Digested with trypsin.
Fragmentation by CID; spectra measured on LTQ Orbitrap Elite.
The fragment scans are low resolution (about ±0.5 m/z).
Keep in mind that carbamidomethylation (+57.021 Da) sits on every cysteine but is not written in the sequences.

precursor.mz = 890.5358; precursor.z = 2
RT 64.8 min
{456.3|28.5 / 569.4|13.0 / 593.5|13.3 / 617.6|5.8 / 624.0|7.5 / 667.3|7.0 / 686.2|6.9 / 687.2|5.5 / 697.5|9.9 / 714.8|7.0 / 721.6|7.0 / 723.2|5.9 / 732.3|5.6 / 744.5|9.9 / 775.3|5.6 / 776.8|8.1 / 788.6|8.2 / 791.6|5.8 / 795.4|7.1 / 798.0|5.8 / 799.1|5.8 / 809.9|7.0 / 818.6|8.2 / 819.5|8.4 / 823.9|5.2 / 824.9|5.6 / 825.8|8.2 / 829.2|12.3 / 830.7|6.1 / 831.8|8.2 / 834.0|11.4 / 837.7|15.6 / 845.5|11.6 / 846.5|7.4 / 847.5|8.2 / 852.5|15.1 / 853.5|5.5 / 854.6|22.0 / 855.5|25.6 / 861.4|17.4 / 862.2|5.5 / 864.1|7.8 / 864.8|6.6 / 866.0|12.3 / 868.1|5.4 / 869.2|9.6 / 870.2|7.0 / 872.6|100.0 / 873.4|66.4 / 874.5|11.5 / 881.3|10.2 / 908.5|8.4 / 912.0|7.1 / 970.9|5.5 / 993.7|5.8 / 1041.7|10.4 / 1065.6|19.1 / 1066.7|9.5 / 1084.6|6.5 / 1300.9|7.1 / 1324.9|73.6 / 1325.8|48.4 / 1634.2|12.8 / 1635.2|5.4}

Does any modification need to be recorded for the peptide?
Yes. To be listed: cyclisation to pyroglutamate on the N-terminus.

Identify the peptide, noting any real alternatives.
(-17.03)-QLGVVLFETLQLPVIK, probability 99%

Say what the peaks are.
456.3 [y4+] | 569.4 [y5+] | 593.5 [b6+] | 697.5 [y6+] | 852.5 [b8-NH3+] | 853.5 [b8-NH3+ M+1] | 881.3 [prec-H2O++] | 1065.6 [b10-H2O+] | 1066.7 [b10-H2O+ M+1] | 1300.9 [y11+] | 1324.9 [b12+] | 1325.8 [b12+ M+1] | 1634.2 [b15+] | 1635.2 [b15+ M+1]

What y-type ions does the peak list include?
y4, y5, y6 and y11.

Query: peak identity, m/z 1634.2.
The signal at m/z 1634.2 corresponds to b15+, namely the first 15 residues (QLGVVLFETLQLPVI), charge 1+.

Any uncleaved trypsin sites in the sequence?
It has none.

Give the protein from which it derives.
DNA polymerase I (polA, A0AB74Q1J9), residues 534 to 549 (other genes whose proteins hold it: 4).